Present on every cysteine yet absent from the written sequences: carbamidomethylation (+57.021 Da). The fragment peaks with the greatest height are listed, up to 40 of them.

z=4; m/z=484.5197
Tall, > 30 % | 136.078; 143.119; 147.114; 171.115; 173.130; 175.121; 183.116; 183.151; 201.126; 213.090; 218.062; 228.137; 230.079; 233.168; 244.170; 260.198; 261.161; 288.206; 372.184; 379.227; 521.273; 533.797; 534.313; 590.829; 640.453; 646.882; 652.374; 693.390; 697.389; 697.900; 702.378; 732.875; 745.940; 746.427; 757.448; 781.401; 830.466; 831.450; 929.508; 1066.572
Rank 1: IGCNPTILHVHELYIR
Confidence in the match: confident, 99%
Chemical formula: C87H139N25O23S
Share of listed intensity explained: 36%
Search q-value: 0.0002
Protein match: Branched-chain alpha-ketoacid dehydrogenase kinase (BCKDK, O14874)
Protein positions: 116-131
Protein's organism: Homo sapiens
Residues the ladder does not order: I1-G2, C3-N4, E12-Y14
Fragment ions:
y6: 830.466
imm(Y): 136.078
y1: 175.121
y12^2: 745.940
y7: 929.508
y10^2: 646.882
y8^2: 533.797
y8: 1066.572
y2: 288.206
y11^2: 697.389
y5: 693.390
b2: 171.115
a2: 143.119

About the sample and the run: The sample was prepared from Homo sapiens. Sample details: strain: HK-2; material: cells; treatment: sodium oxalate. Enzymatic digestion was performed using trypsin. Acquisition: HCD on Q Exactive.